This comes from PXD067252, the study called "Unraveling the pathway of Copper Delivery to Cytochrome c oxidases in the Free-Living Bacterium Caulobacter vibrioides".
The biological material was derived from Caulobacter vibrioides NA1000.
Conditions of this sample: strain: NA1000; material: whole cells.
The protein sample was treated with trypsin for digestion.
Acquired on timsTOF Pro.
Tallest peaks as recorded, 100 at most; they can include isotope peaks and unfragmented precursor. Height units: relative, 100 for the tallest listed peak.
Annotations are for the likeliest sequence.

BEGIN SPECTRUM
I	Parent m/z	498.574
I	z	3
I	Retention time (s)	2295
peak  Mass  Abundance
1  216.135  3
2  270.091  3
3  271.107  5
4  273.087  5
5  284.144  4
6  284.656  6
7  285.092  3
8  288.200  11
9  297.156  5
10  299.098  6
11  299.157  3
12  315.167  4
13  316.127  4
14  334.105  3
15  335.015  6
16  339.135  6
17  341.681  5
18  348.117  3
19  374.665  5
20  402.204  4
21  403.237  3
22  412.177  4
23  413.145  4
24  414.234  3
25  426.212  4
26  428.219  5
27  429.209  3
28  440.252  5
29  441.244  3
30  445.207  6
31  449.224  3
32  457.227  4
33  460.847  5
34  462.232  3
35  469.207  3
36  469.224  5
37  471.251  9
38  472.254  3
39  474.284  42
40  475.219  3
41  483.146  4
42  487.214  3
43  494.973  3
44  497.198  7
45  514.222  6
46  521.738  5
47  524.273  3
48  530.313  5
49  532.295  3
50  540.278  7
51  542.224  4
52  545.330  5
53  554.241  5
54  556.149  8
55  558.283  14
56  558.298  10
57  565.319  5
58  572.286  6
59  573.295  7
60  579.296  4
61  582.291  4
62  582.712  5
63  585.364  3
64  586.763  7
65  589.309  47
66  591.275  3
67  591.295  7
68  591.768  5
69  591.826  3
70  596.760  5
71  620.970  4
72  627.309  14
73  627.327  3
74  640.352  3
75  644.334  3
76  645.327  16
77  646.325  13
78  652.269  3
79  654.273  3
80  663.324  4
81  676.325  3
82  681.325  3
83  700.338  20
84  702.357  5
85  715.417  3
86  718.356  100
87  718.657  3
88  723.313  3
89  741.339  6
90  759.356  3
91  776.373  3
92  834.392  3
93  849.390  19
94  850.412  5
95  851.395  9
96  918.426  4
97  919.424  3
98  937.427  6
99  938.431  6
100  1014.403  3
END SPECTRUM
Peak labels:
  216.135 b_2
  288.200 y_2
  445.207 b_5
  474.284 y_3
  540.278 b_6-H2O
  558.283 b_6
  572.286 y_4-NH3
  589.309 y_4
  627.309 b_7-H2O
  645.327 b_7
  646.325 b_7 M+1
  700.338 y_5-H2O
  718.356 y_5
  776.373 b_8
  849.390 y_6
  918.426 y_7-H2O
  919.424 y_7-H2O M+1
Interpretation: SKGN(deam)GLSMEDWLR (95%)
PTMs: deamidation on N4; Chemical formula: C63H100N18O22S; Monoisotopic mass: 1492.6980 Da; Bond coverage: 8 of 12; Species: Caulobacter vibrioides; Observed mass: 1492.700 Da; Residues whose order the peaks leave open: S1-K2, G3-G5, L12-R13